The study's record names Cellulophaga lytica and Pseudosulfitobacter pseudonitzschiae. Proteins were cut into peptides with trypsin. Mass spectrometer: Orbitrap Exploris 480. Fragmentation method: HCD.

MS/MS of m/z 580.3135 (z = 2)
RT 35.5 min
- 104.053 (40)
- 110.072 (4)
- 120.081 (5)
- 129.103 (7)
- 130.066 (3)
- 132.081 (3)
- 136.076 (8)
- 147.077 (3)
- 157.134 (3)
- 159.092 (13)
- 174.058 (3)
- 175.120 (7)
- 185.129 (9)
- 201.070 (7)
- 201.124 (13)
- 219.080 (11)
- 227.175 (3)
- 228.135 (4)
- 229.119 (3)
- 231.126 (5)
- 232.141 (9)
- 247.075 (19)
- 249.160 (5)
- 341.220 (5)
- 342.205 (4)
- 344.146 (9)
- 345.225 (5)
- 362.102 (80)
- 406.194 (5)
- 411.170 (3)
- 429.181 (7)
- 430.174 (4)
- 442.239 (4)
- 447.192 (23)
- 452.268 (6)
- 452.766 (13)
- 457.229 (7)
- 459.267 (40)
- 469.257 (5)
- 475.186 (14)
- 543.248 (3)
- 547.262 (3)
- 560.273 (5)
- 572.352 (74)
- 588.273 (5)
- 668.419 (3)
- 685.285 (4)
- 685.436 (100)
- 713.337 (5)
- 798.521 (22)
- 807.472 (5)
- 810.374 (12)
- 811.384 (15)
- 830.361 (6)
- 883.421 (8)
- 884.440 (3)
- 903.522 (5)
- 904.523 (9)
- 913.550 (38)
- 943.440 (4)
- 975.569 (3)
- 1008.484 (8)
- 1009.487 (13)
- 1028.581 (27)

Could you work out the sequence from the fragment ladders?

From precursor m/z 580.3135 and charge 2+, the neutral mass comes to 1158.612 Da.

y ladder, read from the C-terminal end, beginning with water plus a proton (19.018):
y1 175.120: +156.102 = R
y2 232.141: +57.021 = G
y3 345.225: +113.084 = L/I
y4 459.267: +114.042 = N
y5 572.352: +113.085 = L/I
y6 685.436: +113.084 = L/I
y7 798.521: +113.085 = L/I
y8 913.550: +115.029 = D
y9 1028.581: +115.031 = D
Between the last y ion and the whole peptide (MH+): 131.04 = M

b series, reading in from the N-terminus, initial value a proton (1.007):
b2 247.075: +246.068 = possibly D + M
b3 362.102: +115.027 = D
b4 475.186: +113.084 = L/I
b5 588.273: +113.087 = L/I

Peptide: MDDILINIGR | calculated mass: 1158.607 Da. Caveat: nothing in these steps tells L from I.

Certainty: firm, 99%
Marked peaks: 104.053 Imm-M, 175.120 y1, 201.124 internal-DI-28, 219.080 a2, 227.175 internal-IL, 228.135 internal-IN, 229.119 internal-DI, 232.141 y2, 247.075 b2, 341.220 internal-LIN, 342.205 internal-DIL, 344.146 internal-DDI, 345.225 y3, 362.102 b3, 442.239 y4-17, 447.192 a4, 457.229 internal-DDIL, 459.267 y4, 475.186 b4, 560.273 a5, 572.352 y5, 588.273 b5, 685.436 y6, 798.521 y7, 913.550 y8, 1028.581 y9